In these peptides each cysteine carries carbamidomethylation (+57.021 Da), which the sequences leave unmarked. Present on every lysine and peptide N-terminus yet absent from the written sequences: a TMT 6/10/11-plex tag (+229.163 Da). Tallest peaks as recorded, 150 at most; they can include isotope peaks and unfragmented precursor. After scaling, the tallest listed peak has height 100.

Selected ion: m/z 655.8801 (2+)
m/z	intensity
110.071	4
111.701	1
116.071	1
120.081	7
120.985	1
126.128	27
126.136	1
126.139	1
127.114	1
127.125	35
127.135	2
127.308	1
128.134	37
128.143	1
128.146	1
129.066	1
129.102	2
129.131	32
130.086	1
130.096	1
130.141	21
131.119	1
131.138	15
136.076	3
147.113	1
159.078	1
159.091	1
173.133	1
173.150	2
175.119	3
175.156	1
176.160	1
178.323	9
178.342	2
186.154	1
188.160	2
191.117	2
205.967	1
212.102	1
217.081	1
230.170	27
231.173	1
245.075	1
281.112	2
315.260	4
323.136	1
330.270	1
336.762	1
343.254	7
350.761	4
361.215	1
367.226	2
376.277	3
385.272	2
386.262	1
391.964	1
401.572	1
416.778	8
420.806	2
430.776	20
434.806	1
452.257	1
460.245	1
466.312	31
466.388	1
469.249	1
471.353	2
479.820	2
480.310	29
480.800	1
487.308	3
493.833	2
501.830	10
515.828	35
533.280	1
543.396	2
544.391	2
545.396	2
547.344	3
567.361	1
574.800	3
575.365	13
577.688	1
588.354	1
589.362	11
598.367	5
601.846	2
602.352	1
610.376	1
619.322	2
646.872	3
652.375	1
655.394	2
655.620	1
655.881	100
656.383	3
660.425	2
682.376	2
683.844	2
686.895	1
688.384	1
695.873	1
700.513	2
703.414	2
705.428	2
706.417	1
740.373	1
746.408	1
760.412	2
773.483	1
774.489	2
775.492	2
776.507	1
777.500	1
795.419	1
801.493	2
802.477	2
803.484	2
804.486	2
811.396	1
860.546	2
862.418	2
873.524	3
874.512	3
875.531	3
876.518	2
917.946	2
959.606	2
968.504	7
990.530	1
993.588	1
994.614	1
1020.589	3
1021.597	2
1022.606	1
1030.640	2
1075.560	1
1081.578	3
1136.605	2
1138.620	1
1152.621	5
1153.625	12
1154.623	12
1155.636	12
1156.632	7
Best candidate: IKCVAFD, 85%
Calculated mass: 1309.7470 Da; Intensity explained: 57%; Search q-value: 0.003; From protein: Galectin-1 (LGALS1, P09382); Protein positions: 129-135; Precursor neutral mass: 1309.746 Da
What each peak is: y2 = 281.112, y6 = 968.504, b1 = 343.254, b2 = 700.513, b3 = 860.546, b4 = 959.606, b4(2+) = 480.310, b5 = 1030.640, b5(2+) = 515.828, b6(2+) = 589.362, a1 = 315.260, prec-H2O(2+) = 646.872, prec(2+) = 655.881, immonium F = 120.081, intact tag = 230.170, reporter ion = 126.128, reporter ion = 126.136, reporter ion = 127.125, reporter ion = 127.135, reporter ion = 128.134, reporter ion = 128.143, reporter ion = 129.131, reporter ion = 130.141, reporter ion = 131.138, intact tag M+1 = 231.173, prec(2+) M+1 = 656.383

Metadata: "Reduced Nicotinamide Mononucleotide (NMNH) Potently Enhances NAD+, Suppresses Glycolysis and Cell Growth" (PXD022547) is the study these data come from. The sample was taken from Homo sapiens. Conditions of this sample: material: cultured cells. The peptides come from proteins digested with trypsin. Instrument used: Orbitrap Fusion Lumos. Fragmentation used: HCD.